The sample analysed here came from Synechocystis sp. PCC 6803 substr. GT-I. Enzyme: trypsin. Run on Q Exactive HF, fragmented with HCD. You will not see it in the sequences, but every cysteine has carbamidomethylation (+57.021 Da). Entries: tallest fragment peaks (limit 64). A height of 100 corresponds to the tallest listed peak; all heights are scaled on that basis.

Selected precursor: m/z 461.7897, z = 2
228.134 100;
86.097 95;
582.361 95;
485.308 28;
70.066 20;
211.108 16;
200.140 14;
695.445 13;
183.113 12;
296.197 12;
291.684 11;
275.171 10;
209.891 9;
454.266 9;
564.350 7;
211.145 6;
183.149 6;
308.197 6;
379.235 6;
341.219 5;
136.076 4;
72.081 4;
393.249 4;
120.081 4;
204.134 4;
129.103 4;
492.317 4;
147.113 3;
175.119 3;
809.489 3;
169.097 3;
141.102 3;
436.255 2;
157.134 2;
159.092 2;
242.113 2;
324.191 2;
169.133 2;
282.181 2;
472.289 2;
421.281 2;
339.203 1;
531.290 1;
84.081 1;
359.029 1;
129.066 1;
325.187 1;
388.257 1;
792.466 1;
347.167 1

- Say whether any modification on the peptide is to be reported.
  Modifications to report: none.

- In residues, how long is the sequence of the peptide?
  Residues: 9.

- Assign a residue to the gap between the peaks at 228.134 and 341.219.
  The spacing comes out at 113.085. That corresponds to leucine or isoleucine (L/I), residue mass 113.084.

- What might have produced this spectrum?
  LNLPPIAGK, 99%

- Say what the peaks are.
  147.113 is y1, 204.134 is y2, 275.171 is y3, 388.257 is y4, 485.308 is y5, 582.361 is y6, 291.684 is y6²⁺, 695.445 is y7, 809.489 is y8, 228.134 is b2, 341.219 is b3, 129.103 is y1-H2O, 792.466 is y8-NH3, 211.108 is b2-NH3, 324.191 is b3-NH3, 200.140 is a2, 129.066 is int. AG, 183.149 is int. LP-CO, 211.145 is int. LP, 282.181 is int. PIA, 308.197 is int. LPP, 325.187 is int. NLP, 339.203 is int. PIAG, 379.235 is int. PPIA, 421.281 is int. LPPI, 436.255 is int. PPIAG, 70.066 is Imm-P, 84.081 is Imm-K-NH3, 86.097 is Imm-L/I